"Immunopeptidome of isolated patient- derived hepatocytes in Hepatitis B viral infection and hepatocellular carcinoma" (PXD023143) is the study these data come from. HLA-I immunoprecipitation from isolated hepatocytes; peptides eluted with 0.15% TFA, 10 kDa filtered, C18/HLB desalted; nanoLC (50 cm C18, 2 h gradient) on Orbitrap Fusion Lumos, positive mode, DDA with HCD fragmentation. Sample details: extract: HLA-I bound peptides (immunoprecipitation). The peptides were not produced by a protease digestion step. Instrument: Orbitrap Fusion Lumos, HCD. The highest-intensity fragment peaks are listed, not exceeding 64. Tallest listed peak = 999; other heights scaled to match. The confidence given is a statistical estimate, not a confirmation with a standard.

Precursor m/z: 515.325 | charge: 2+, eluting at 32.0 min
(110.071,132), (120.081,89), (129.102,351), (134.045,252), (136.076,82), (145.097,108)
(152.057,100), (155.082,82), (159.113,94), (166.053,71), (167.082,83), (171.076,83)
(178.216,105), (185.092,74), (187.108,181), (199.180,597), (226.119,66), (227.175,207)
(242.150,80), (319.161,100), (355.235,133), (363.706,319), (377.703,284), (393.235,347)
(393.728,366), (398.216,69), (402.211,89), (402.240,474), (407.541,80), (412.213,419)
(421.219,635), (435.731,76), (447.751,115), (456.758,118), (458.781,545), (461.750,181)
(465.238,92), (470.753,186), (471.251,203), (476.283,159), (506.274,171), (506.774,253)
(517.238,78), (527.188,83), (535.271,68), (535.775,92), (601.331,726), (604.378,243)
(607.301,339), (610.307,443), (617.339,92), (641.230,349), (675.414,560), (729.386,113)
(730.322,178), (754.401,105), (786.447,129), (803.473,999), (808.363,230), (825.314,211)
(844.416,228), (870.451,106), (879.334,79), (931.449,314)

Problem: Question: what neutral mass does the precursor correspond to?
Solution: 1028.635 Da, obtained as 2 × (m/z − 1.00728).

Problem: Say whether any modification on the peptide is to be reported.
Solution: No, none.

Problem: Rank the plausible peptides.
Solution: IIQAKTRSL
Conf.: 0.99
Other contenders: none in contention

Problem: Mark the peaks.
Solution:
476.283	y4
604.378	y5
675.414	y6
803.473	y7
402.240	y7++
458.781	y8++
227.175	b2
355.235	b3
786.447	y7-NH3
393.235	y7-H2O++
393.728	y7-NH3++
199.180	a2

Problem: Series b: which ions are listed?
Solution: b2 and b3.

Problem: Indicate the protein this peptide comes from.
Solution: Kinesin-like protein KIF13B (KIF13B, Q9NQT8), residues 970 to 978.